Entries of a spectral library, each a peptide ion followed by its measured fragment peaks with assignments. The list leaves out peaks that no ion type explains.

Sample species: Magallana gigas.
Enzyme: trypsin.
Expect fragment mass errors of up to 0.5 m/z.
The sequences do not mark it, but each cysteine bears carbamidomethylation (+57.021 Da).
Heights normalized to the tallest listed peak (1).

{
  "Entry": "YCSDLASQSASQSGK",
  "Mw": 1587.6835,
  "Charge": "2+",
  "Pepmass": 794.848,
  "mzs": [291.28,419.29,506.23,507.24,526.14,577.31,578.34,611.25,621.31,639.23,647.35,664.32,665.39,692.35,710.29,711.31,786.03,879.38,880.37,907.33,925.44,950.40,951.41,1063.50,1064.42,1083.49,1178.52,1179.62,1265.53,1266.56,1298.59],
  "intensities": [0.117,0.091,0.268,0.070,0.136,0.157,0.075,0.143,0.124,0.141,0.065,0.418,0.163,0.089,0.330,0.083,0.906,1.000,0.330,0.096,0.136,0.637,0.292,0.136,0.087,0.093,0.086,0.071,0.520,0.268,0.073],
  "annotation": ["y3","y4","y5","y5 isotope","b4","y6","y6 isotope","a5","b5-H2O","b5","y7-NH3","y7","y7 isotope","b6-H2O","b6","b6 isotope","precursor-H2O^2+","y9","y9 isotope","b8-H2O","b8","y10","y10 isotope","y11","y11 isotope","b10","y12","y12 isotope","y13","y13 isotope","b12"]
}
Posterior probability: 99%

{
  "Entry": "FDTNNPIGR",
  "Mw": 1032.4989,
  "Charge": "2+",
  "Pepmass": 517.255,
  "mzs": [232.18,235.13,263.17,364.31,442.35,443.35,478.29,508.43,556.36,557.32,574.23,575.33,576.24,592.25,593.26,670.43,771.45,772.47,785.36,786.34,802.43,803.40,886.52],
  "intensities": [0.113,0.022,0.067,0.028,0.283,0.068,0.023,1.000,0.077,0.036,0.032,0.055,0.018,0.122,0.031,0.055,0.161,0.066,0.036,0.014,0.041,0.013,0.028],
  "annotation": ["y2","a2","b2","b3","y4","y4 isotope","b4","precursor-H2O^2+","y5","y5 isotope","b5-H2O","b5-NH3","b5-NH3 isotope","b5","b5 isotope","y6","y7","y7 isotope","b7-NH3","b7-NH3 isotope","b7","b7 isotope","y8"]
}
Posterior probability: 99%

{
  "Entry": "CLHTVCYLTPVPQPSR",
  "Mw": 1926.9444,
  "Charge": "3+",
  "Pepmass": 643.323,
  "mzs": [292.84,390.93,441.33,524.30,565.85,574.93,584.27,585.38,659.47,664.07,672.97,683.41,780.47,781.46,881.63,1148.59,1149.55],
  "intensities": [0.114,0.302,0.161,0.193,0.187,1.000,0.402,0.097,0.073,0.120,0.237,0.082,0.621,0.220,0.070,0.127,0.085],
  "annotation": ["y5^2+","y7^2+","y8^2+","b8^2+","b9-H2O^2+","b9^2+","y5","y5 isotope","y11^2+","b11-H2O^2+","b11^2+","y6","y7","y7 isotope","y8","b9","b9 isotope"]
}
Posterior probability: 99%

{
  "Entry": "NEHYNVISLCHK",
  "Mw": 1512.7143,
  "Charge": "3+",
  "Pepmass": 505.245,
  "mzs": [244.21,322.82,363.29,379.38,424.39,444.25,479.33,486.15,557.36,567.40,635.99,644.34,645.35,658.24,684.52,700.53,757.35],
  "intensities": [0.171,0.114,0.067,0.229,0.135,0.090,0.079,0.151,0.115,0.141,0.557,1.000,0.254,0.089,0.087,0.071,0.731],
  "annotation": ["b2","y5^2+","b3-H2O","y6^2+ or b6^2+","y10^3+","y3","b8^2+","y8^2+","y4","y9^2+","y10^2+","y5","y5 isotope","b5","b11^2+","y11^2+","y6 or b6"]
}
Posterior probability: 99%

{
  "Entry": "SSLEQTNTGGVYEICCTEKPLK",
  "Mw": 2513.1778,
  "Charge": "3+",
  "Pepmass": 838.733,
  "mzs": [270.15,399.23,417.22,545.24,574.86,639.46,646.36,694.33,700.20,731.30,781.02,799.12,827.11,878.09,935.15,976.85,985.68,1040.74,1049.67,1105.10,1114.21],
  "intensities": [0.065,0.071,0.090,0.043,0.035,0.031,0.039,0.130,0.087,0.179,0.373,0.047,0.515,0.156,0.481,0.111,1.000,0.283,0.847,0.133,0.517],
  "annotation": ["b3-H2O","b4-H2O","b4","b5","y9^2+","y10^2+","b6","y18-H2O^3+ or y18-NH3^3+","y18^3+","b14-H2O^2+","y20^3+","y13^2+","y14^2+","y15^2+","y16^2+","y17-H2O^2+ or y17-NH3^2+","y17^2+","y18-H2O^2+","y18^2+","y19-H2O^2+","y19^2+"]
}
Posterior probability: 99%